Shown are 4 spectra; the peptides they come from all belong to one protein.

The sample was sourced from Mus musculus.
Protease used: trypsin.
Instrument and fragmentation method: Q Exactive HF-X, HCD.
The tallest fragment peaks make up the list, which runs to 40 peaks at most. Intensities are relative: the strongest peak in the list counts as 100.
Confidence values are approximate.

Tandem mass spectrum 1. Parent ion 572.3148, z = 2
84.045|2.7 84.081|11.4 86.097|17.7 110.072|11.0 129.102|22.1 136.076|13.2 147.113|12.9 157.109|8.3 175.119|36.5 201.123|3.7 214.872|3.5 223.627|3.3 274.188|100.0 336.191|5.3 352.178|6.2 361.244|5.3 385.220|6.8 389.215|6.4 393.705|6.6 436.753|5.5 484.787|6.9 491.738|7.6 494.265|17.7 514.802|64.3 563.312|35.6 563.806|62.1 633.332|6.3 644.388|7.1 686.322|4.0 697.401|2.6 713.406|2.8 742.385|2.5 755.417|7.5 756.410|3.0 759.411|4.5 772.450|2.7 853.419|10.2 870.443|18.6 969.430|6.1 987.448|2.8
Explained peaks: 274.188 is y2 | 514.802 is y8^2 | 563.806 is precursor-17^2 | 175.119 is y1 | 563.312 is precursor-18^2 | 870.443 is b7 | 86.097 is Imm-L/I | 853.419 is b7-17 | 157.109 is y1-18 | 755.417 is b6 | 644.388 is y5 | 385.220 is b3 | 389.215 is y3 | 759.411 is y6 | 201.123 is a2 | 742.385 is y6-17
Match: DIRDVRDVR
Certainty: high

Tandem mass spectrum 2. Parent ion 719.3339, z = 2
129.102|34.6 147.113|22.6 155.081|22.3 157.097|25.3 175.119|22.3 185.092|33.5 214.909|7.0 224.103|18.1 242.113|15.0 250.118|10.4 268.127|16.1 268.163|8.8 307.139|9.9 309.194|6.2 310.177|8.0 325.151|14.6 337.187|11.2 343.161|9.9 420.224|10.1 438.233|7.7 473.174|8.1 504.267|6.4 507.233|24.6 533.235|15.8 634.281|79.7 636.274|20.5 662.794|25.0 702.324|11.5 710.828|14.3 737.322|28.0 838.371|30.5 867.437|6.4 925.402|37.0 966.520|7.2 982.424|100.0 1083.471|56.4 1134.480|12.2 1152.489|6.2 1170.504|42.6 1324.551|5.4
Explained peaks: 982.424 is y9 | 634.281 is y12^2 | 1083.471 is y10 | 1170.504 is y11 | 925.402 is y8 | 185.092 is int PS | 838.371 is y7 | 737.322 is y6 | 157.097 is int PS-28 | 662.794 is y13^2 | 507.233 is y4 | 155.081 is int GP | 175.119 is y1 | 636.274 is y5 | 224.103 is int GPS-18 | 533.235 is y10-18^2 | 242.113 is int GPS | 337.187 is b4-18 | 343.161 is int GPST | 268.163 is b3 | 438.233 is b5-18 | 1152.489 is y11-18
Match: LGPSTGSTTETQCR
Certainty: high

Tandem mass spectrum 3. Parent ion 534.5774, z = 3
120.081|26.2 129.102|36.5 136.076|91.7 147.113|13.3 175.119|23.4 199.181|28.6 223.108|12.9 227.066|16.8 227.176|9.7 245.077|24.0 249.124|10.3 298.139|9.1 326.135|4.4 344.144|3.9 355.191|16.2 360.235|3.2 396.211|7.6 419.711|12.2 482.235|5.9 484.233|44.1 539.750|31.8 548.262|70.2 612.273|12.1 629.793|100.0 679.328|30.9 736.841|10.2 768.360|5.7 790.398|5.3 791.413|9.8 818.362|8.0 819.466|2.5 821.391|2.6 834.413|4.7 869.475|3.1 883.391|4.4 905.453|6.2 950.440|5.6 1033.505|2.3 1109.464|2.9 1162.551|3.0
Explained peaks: 629.793 is y10^2 | 136.076 is Imm-Y | 548.262 is y9^2 | 484.233 is y8^2 | 539.750 is y9-17^2 | 679.328 is y11^2 | 245.077 is b2 | 175.119 is y1 | 227.066 is b2-18 | 355.191 is y6^2 | 419.711 is y7^2 | 736.841 is y12^2 | 482.235 is y4 | 950.440 is y8-17 | 326.135 is b3-18 | 344.144 is b3 | 821.391 is y7-17
Match: EDVYQEEARSYGR
Certainty: high

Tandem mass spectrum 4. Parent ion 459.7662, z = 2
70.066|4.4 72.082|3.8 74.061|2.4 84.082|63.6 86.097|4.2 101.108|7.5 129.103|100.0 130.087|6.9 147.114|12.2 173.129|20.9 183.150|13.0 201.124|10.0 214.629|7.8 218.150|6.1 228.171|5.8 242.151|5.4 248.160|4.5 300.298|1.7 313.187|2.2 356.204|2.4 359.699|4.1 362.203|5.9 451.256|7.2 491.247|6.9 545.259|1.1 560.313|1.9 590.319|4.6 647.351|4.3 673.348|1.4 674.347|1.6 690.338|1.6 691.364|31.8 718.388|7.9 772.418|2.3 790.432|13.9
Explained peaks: 129.103 is y1-18 | 84.082 is Imm-K-17 | 691.364 is y6 | 790.432 is y7 | 147.114 is y1 | 101.108 is a1 | 451.256 is precursor-17^2 | 130.087 is y1-17 | 491.247 is y4 | 362.203 is y3 | 228.171 is b2 | 590.319 is y5 | 248.160 is y2 | 72.082 is Imm-V | 74.061 is Imm-T | 772.418 is b7 | 674.347 is y6-17 | 673.348 is y6-18
Match: KVTVENTK
Certainty: high

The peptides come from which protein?
Zinc finger CCCH domain-containing protein 13 (Zc3h13, E9Q784).